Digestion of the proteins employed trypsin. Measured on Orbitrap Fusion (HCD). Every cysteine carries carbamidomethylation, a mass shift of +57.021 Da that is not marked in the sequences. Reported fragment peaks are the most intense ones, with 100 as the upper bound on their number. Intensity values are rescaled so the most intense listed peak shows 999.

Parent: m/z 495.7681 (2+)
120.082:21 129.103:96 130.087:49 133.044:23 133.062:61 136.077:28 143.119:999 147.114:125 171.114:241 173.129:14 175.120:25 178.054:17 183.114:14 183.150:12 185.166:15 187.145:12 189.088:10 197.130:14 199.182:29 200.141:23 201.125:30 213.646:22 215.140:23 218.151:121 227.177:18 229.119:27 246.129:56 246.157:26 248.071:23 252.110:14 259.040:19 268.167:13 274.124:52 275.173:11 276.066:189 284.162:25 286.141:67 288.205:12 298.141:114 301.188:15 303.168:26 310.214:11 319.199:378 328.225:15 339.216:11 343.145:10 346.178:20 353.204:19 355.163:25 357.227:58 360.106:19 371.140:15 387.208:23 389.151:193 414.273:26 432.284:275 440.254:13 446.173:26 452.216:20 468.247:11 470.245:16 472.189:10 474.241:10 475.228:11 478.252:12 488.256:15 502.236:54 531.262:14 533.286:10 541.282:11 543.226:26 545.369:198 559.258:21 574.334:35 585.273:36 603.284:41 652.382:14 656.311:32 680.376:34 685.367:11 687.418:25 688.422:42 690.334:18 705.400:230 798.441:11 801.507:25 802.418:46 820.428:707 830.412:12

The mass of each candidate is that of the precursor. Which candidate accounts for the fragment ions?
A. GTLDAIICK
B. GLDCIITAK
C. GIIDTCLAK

Answer: B, GLDCIITAK.

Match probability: 0.99
Peak identities:
ion	m/z
y1-H2O	129.103
y1-NH3	130.087
immonium C(cam)	133.044
a2	143.119
y1	147.114
b2	171.114
int(IT-CO)	187.145
int(IT-H2O)	197.130
int(II-CO)	199.182
y2-H2O	200.141
y2-NH3	201.125
int(IT)	215.140
y2	218.151
int(II)	227.177
int(LD)	229.119
int(CI-CO)	246.129
int(DC-CO)	248.071
int(CI)	274.124
int(DC)	276.066
b3	286.141
y3-H2O	301.188
int(IIT-H2O)	310.214
y3	319.199
int(IIT)	328.225
y6^2	353.204
int(CII)	387.208
int(LDC)	389.151
y4-H2O	414.273
y4	432.284
b4	446.173
int(CIIT)	488.256
int(LDCI)	502.236
a5	531.262
y5	545.369
b5	559.258
y6	705.400
y7-H2O	802.418
y7	820.428